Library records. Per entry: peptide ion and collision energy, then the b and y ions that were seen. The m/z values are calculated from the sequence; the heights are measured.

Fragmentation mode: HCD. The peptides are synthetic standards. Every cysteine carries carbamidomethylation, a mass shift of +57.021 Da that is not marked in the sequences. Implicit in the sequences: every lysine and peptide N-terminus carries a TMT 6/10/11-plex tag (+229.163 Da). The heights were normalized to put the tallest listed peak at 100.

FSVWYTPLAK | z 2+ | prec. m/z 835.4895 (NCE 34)
m/z:376.276 height:32 ion:y1
m/z:377.239 height:26 ion:b1
m/z:447.313 height:24 ion:y2
m/z:464.271 height:42 ion:b2
m/z:560.397 height:3 ion:y3
m/z:563.339 height:56 ion:b3
m/z:657.450 height:100 ion:y4
m/z:749.418 height:40 ion:b4
m/z:758.497 height:42 ion:y5
m/z:912.482 height:35 ion:b5
m/z:921.561 height:32 ion:y6
m/z:1013.529 height:34 ion:b6
m/z:1107.640 height:29 ion:y7
m/z:1206.708 height:7 ion:y8
m/z:1223.666 height:6 ion:b8
m/z:1293.740 height:11 ion:y9
m/z:1294.703 height:10 ion:b9

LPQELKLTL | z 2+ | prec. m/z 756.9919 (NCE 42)
m/z:233.150 height:2 ion:y2
m/z:343.254 height:100 ion:b1
m/z:440.307 height:4 ion:b2
m/z:568.366 height:7 ion:b3
m/z:584.379 height:13 ion:b6^2+
m/z:585.868 height:1 ion:y8^2+
m/z:640.921 height:5 ion:b7^2+
m/z:691.445 height:3 ion:b8^2+
m/z:697.408 height:16 ion:b4
m/z:703.492 height:22 ion:y4
m/z:810.492 height:8 ion:b5
m/z:816.576 height:14 ion:y5
m/z:945.618 height:9 ion:y6
m/z:1073.677 height:4 ion:y7
m/z:1170.729 height:31 ion:y8

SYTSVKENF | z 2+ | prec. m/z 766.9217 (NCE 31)
m/z:317.202 height:2 ion:b1
m/z:480.266 height:2 ion:b2
m/z:562.839 height:3 ion:b6^2+
m/z:581.313 height:2 ion:b3
m/z:627.361 height:5 ion:b7^2+
m/z:668.345 height:1 ion:b4
m/z:684.382 height:7 ion:b8^2+
m/z:766.430 height:39 ion:y4
m/z:767.414 height:100 ion:b5
m/z:865.498 height:1 ion:y5
m/z:952.530 height:3 ion:y6
m/z:1053.578 height:3 ion:y7
m/z:1216.641 height:3 ion:y8

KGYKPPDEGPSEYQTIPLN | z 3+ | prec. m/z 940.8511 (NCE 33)
m/z:133.061 height:1 ion:y1
m/z:246.145 height:10 ion:y2
m/z:294.218 height:2 ion:b1^2+
m/z:343.198 height:100 ion:y3
m/z:404.260 height:1 ion:b3^2+
m/z:456.282 height:4 ion:y4
m/z:582.889 height:23 ion:b4^2+
m/z:587.428 height:8 ion:b1
m/z:631.415 height:2 ion:b5^2+
m/z:644.450 height:1 ion:b2
m/z:737.455 height:50 ion:b7^2+
m/z:801.977 height:13 ion:b8^2+
m/z:807.513 height:3 ion:b3
m/z:830.487 height:7 ion:b9^2+
m/z:922.530 height:4 ion:b11^2+
m/z:987.051 height:21 ion:b12^2+
m/z:1068.583 height:16 ion:b13^2+
m/z:1132.612 height:16 ion:b14^2+
m/z:1164.771 height:13 ion:b4
m/z:1183.136 height:16 ion:b15^2+
m/z:1239.678 height:4 ion:b16^2+
m/z:1473.903 height:2 ion:b7

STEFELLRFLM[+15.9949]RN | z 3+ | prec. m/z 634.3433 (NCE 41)
m/z:133.061 height:12 ion:y1
m/z:289.162 height:10 ion:y2
m/z:317.202 height:14 ion:b1
m/z:418.250 height:17 ion:b2
m/z:436.197 height:2 ion:y3
m/z:483.271 height:2 ion:y7^2+
m/z:539.813 height:3 ion:y8^2+
m/z:547.292 height:100 ion:b3
m/z:549.281 height:5 ion:y4
m/z:603.340 height:43 ion:b8^2+
m/z:604.334 height:6 ion:y9^2+
m/z:676.874 height:16 ion:b9^2+
m/z:677.869 height:4 ion:y10^2+
m/z:694.361 height:49 ion:b4
m/z:696.350 height:5 ion:y5
m/z:733.416 height:20 ion:b10^2+
m/z:806.934 height:3 ion:b11^2+
m/z:823.404 height:84 ion:b5
m/z:936.488 height:23 ion:b6
m/z:1049.572 height:4 ion:b7

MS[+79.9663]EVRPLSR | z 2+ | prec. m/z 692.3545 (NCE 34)
m/z:175.119 height:78 ion:y1
m/z:262.151 height:12 ion:y2
m/z:361.211 height:82 ion:b1
m/z:364.232 height:10 ion:y6^2+
m/z:428.754 height:8 ion:y7^2+
m/z:456.714 height:4 ion:b5^2+
m/z:472.288 height:100 ion:y4
m/z:727.457 height:36 ion:y6
m/z:856.500 height:14 ion:y7
m/z:912.421 height:7 ion:b5

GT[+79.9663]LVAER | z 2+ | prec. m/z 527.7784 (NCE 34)
m/z:175.119 height:100 ion:y1
m/z:287.192 height:11 ion:b1
m/z:304.162 height:10 ion:y2
m/z:375.199 height:40 ion:y3
m/z:468.206 height:21 ion:b2
m/z:474.267 height:24 ion:y4
m/z:581.290 height:6 ion:b3
m/z:587.351 height:59 ion:y5
m/z:680.358 height:25 ion:b4
m/z:751.395 height:11 ion:b5
m/z:880.438 height:11 ion:b6

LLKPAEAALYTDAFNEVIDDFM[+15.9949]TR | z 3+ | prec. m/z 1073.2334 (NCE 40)
m/z:175.119 height:19 ion:y1
m/z:276.167 height:8 ion:y2
m/z:343.254 height:27 ion:b1
m/z:407.302 height:26 ion:b3^2+
m/z:423.202 height:2 ion:y3
m/z:455.828 height:1 ion:b4^2+
m/z:456.338 height:21 ion:b2
m/z:491.347 height:11 ion:b5^2+
m/z:555.868 height:68 ion:b6^2+
m/z:570.270 height:8 ion:y4
m/z:591.387 height:77 ion:b7^2+
m/z:626.905 height:100 ion:b8^2+
m/z:683.447 height:47 ion:b9^2+
m/z:685.297 height:5 ion:y5
m/z:737.338 height:4 ion:y12^2+
m/z:764.979 height:12 ion:b10^2+
m/z:800.324 height:4 ion:y6
m/z:813.596 height:31 ion:b3
m/z:815.503 height:2 ion:b11^2+
m/z:873.016 height:26 ion:b12^2+
m/z:908.535 height:6 ion:b13^2+
m/z:913.408 height:5 ion:y7
m/z:981.686 height:3 ion:b5
m/z:1012.477 height:2 ion:y8
m/z:1039.090 height:1 ion:b15^2+
m/z:1110.729 height:10 ion:b6
m/z:1141.519 height:1 ion:y9
m/z:1181.766 height:10 ion:b7
m/z:1252.803 height:13 ion:b8
m/z:1255.562 height:2 ion:y10
m/z:1365.887 height:5 ion:b9
m/z:1528.950 height:2 ion:b10
m/z:1745.025 height:1 ion:b12